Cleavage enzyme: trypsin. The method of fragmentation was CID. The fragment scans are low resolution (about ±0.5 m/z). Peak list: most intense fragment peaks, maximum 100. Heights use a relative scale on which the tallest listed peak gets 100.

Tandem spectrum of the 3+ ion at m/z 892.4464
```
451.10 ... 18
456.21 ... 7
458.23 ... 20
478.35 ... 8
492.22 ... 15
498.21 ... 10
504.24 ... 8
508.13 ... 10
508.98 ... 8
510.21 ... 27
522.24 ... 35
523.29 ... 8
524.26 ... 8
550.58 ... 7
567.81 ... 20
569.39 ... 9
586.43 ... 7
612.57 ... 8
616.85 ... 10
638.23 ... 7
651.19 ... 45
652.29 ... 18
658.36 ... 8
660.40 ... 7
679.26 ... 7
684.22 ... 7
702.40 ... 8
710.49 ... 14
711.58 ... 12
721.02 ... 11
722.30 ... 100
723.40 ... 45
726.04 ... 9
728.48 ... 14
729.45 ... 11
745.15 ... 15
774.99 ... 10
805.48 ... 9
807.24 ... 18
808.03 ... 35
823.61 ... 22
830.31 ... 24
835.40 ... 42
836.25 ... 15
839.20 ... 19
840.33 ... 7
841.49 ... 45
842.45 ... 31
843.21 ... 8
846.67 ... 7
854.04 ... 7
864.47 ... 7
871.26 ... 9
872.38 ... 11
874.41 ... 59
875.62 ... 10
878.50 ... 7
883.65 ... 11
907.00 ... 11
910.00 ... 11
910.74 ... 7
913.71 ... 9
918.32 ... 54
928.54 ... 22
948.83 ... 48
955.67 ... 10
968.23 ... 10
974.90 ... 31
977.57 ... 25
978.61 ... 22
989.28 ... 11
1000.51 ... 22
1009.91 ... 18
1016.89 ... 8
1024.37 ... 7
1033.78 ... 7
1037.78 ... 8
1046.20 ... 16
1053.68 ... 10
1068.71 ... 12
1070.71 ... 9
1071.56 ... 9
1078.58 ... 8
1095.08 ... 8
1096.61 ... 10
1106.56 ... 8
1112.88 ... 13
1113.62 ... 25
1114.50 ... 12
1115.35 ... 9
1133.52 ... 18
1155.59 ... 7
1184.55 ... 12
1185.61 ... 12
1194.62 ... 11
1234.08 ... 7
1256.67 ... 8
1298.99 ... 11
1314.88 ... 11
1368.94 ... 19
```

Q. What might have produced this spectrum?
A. SSIAQVAAISAADEEVGQLIAEAM(+15.99)ER (high)

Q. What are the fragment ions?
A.
- 451.10: y3+
- 504.24: y4-H2O+
- 522.24: y4+
- 523.29: y4+ isotope
- 586.43: b6+
- 616.85: y11++
- 651.19: y5+
- 652.29: y5+ isotope
- 722.30: y6+
- 723.40: y6+ isotope
- 728.48: b8+
- 835.40: y7+
- 836.25: y7+ isotope
- 839.20: y15++
- 841.49: b9+
- 842.45: b9+ isotope
- 864.47: b18++
- 874.41: y16++
- 918.32: y17++
- 928.54: b10+
- 974.90: y18++
- 977.57: b20++
- 1009.91: y19++
- 1068.71: b22-H2O++
- 1095.08: y21++
- 1133.52: y10+
- 1194.62: y23++